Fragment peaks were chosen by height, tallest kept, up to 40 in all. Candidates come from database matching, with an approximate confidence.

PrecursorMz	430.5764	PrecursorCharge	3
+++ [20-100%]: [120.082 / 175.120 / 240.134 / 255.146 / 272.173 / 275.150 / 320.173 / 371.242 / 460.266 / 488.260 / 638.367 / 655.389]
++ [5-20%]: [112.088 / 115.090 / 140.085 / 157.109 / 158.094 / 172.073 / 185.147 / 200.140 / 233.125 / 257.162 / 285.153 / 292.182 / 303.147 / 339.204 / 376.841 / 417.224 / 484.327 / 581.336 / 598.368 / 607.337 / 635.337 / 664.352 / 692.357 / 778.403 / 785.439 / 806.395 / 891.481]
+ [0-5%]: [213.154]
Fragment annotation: 120.082 immonium F, 488.260 b4, 460.266 a4, 272.173 y2, 320.173 b2, 175.120 y1, 255.146 y2-NH3, 655.389 y6, 371.242 y3, 638.367 y6-NH3, 692.357 b6, 607.337 a5, 484.327 y4, 292.182 a2, 806.395 b7, 778.403 a7, 598.368 y5, 112.088 immonium R-NH3, 635.337 b5, 172.073 int. GN, 157.109 y1-H2O, 303.147 b2-NH3, 785.439 y7-NH3, 581.336 y5-NH3, 158.094 y1-NH3, 417.224 b3
Interpretation: RYPAFGNLVPR 99%
Chemical formula: C60H92N18O14
Calculated monoisotopic mass: 1288.7040 Da
Share of listed intensity explained: 84%
Backbone bonds with an ion: 9 of 10
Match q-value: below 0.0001
Protein: Succinate dehydrogenase/fumarate reductase, flavoprotein subunits (Cgl0371, Q8NTD6)
Residues: 302-312
Measured neutral mass: 1288.707 Da
Residues whose order the peaks leave open: R1-Y2

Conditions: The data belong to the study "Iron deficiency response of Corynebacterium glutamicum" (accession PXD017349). Material from Corynebacterium glutamicum ATCC 13032 was analysed. The peptides come from proteins digested with trypsin. The peptides were measured on TripleTOF 6600.